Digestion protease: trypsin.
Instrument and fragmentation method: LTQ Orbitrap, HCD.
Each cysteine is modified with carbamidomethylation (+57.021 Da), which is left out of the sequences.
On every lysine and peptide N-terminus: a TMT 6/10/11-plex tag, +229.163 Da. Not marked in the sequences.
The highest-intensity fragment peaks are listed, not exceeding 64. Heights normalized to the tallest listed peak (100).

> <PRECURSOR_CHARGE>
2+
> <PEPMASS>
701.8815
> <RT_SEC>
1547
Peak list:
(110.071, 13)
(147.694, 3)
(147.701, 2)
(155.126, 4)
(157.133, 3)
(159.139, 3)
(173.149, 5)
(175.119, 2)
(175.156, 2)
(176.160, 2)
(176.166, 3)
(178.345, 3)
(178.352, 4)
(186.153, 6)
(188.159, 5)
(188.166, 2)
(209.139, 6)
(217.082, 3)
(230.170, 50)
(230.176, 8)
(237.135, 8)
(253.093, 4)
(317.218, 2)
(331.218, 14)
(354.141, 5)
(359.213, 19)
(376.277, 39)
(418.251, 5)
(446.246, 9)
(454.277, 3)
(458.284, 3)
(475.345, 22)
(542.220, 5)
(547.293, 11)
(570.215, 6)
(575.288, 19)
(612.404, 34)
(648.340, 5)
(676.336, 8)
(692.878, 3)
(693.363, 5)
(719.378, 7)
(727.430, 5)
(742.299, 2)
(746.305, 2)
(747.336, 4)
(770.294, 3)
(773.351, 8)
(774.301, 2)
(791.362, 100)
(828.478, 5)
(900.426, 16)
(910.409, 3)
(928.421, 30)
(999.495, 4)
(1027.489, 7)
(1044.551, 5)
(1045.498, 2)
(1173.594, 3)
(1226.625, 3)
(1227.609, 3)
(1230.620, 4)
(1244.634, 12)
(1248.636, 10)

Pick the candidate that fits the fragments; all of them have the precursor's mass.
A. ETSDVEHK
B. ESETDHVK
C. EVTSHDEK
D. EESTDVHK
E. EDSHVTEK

It's B: ESETDHVK.

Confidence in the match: 0.99
Peaks accounted for: imm(H) at 110.071 | internal HV-CO at 209.139 | internal SE at 217.082 | intact tag at 230.170 | internal HV at 237.135 | internal DH at 253.093 | a1 at 331.218 | internal TDH at 354.141 | b1 at 359.213 | y1 at 376.277 | a2 at 418.251 | b2 at 446.246 | y2 at 475.345 | a3 at 547.293 | b3 at 575.288 | y3 at 612.404 | a4 at 648.340 | b4 at 676.336 | prec-H2O 2+ at 692.878 | y4 at 727.430 | b5-H2O at 773.351 | b5 at 791.362 | y5 at 828.478 | a6 at 900.426 | b6-H2O at 910.409 | b6 at 928.421 | a7 at 999.495 | b7 at 1027.489 | y7 at 1044.551